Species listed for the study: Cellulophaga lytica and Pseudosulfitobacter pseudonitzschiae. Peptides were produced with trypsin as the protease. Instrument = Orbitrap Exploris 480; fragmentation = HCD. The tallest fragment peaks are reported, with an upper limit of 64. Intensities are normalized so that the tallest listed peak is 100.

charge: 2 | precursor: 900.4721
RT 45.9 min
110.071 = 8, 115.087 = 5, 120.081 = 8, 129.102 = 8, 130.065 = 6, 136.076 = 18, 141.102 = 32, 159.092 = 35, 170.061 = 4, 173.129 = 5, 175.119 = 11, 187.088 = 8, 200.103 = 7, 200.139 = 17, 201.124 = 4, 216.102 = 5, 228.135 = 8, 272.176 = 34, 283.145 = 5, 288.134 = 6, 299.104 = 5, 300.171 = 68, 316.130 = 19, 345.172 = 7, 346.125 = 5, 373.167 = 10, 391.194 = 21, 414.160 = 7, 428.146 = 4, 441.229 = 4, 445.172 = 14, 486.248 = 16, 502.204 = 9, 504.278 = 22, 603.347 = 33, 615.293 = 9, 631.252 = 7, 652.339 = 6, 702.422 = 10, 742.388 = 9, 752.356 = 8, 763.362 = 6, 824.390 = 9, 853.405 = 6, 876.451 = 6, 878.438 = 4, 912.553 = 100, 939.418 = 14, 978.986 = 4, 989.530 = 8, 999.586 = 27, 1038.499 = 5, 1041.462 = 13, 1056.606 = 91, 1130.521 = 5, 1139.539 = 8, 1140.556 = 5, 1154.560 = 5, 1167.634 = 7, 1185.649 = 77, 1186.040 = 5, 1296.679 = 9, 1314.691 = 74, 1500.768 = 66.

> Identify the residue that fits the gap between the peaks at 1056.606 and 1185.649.
The distance between the peaks is 129.043, which fits the residue mass of glutamate (E), 129.043.

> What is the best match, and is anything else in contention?
IWWEEGSPLVVISER
Match confidence: 99%
Other possibilities: -

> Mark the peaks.
175.119 [y_1] | 391.194 [y_3] | 504.278 [y_4] | 603.347 [y_5] | 702.422 [y_6] | 912.553 [y_8] | 999.586 [y_9] | 1056.606 [y_10] | 1185.649 [y_11] | 1314.691 [y_12] | 1500.768 [y_13] | 300.171 [b_2] | 486.248 [b_3] | 615.293 [b_4] | 1167.634 [y_11-H2O] | 272.176 [a_2] | 173.129 [internal-IS-CO] | 201.124 [internal-IS] | 288.134 [internal-WE-CO] | 316.130 [internal-WE] | 345.172 [internal-WW-CO] | 373.167 [internal-WW] | 445.172 [internal-WEE] | 631.252 [internal-WWEE] | 159.092 [W immonium]

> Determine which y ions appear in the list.
y1, y3, y4, y5, y6, y8, y9, y10, y11, y12 and y13.